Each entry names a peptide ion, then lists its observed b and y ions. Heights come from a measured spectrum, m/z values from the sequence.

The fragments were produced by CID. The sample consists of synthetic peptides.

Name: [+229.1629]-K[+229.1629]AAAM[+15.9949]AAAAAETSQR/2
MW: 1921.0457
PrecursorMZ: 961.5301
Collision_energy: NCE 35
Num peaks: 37
390.210 105 y3
417.209 18 y8++
491.257 719 y4
545.328 70 b7++
580.847 88 b8++
587.428 999 b1
597.283 53 y12++
616.365 88 b9++
620.300 280 y5
632.801 18 y13++
651.884 53 b10++
658.465 526 b2
668.320 18 y14++
691.337 228 y6
716.405 175 b11++
729.502 561 b3
762.374 350 y7
766.929 123 b12++
800.539 473 b4
810.445 105 b13++
833.411 491 y8
874.474 263 b14++
904.448 701 y9
975.485 298 y10
1018.612 140 b6
1089.649 210 b7
1122.521 123 y11
1160.686 263 b8
1193.558 263 y12
1231.723 245 b9
1264.595 210 y13
1302.760 105 b10
1335.632 386 y14
1431.803 438 b11
1532.851 35 b12
1619.883 18 b13
1747.941 105 b14

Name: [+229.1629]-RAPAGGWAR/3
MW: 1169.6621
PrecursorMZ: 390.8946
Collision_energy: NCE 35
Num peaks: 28
175.119 639 y1
193.639 260 b1++
216.621 70 y3++
229.158 150 b2++
245.132 50 y4++
246.156 170 y2
273.643 60 y5++
277.684 60 b3++
309.161 90 y6++
313.203 160 b4++
341.714 220 b5++
357.688 320 y7++
370.224 519 b6++
386.271 20 b1
393.206 10 y8++
432.235 230 y3
457.308 110 b2
463.264 869 b7++
489.257 230 y4
498.782 999 b8++
546.278 589 y5
554.361 20 b3
617.315 150 y6
625.398 50 b4
714.368 150 y7
739.441 30 b6
785.405 40 y8
925.521 20 b7

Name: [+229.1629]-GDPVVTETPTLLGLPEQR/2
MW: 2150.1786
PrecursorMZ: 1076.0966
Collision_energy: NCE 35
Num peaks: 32
303.178 22 y2
402.219 717 b2
499.271 22 b3
529.273 98 y4
598.340 119 b4
642.357 33 y5
677.372 33 y12++
697.408 152 b5
699.378 163 y6
777.430 11 y14++
798.456 54 b6
812.462 109 y7
875.491 11 y16++
925.547 33 y8
927.498 206 b7
1026.594 217 y9
1028.546 195 b8
1123.647 195 y10
1125.599 43 b9
1224.695 195 y11
1226.647 87 b10
1339.731 43 b11
1353.737 109 y12
1452.815 109 b12
1454.785 315 y13
1509.836 43 b13
1553.853 98 y14
1622.920 130 b14
1749.974 999 y16
1849.016 65 b16
1865.001 11 y17
1977.074 22 b17

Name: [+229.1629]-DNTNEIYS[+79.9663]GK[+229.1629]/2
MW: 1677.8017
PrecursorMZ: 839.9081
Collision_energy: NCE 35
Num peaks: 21
345.197 390 b1
376.276 380 y1
433.297 999 y2
459.240 110 b2
503.246 50 y6++
560.288 150 b3
600.296 170 y3
610.792 100 y8++
667.813 90 y9++
674.331 210 b4
763.359 170 y4
803.373 749 b5
876.443 130 y5
916.457 569 b6
1005.486 50 y6
1079.521 370 b7
1119.528 70 y7
1220.576 60 y8
1246.519 20 b8
1303.541 50 b9
1334.619 210 y9

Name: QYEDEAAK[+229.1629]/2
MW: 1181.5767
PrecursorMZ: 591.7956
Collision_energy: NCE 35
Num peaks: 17
292.129 100 b2
324.200 30 y4++
376.276 859 y1
381.713 20 y5++
421.172 130 b3
446.235 100 y6++
447.313 999 y2
518.350 829 y3
527.766 60 y7++
536.199 90 b4
647.393 130 y4
665.241 90 b5
736.278 180 b6
762.419 210 y5
807.316 200 b7
891.462 230 y6
1054.525 30 y7

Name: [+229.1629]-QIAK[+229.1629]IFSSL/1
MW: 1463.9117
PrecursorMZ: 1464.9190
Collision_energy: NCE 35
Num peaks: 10
471.313 50 b2
542.350 100 b3
899.608 999 b4
923.576 110 y6
994.613 170 y7
1012.692 829 b5
1107.698 160 y8
1159.760 709 b6
1246.792 410 b7
1333.824 270 b8

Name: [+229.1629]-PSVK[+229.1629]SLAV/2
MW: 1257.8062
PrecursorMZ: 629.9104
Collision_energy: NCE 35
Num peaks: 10
414.255 60 b2
435.794 160 b4++
479.310 300 b5++
513.323 80 b3
535.852 999 b6++
571.371 979 b7++
746.497 100 y5
845.566 50 y6
870.581 10 b4
932.598 40 y7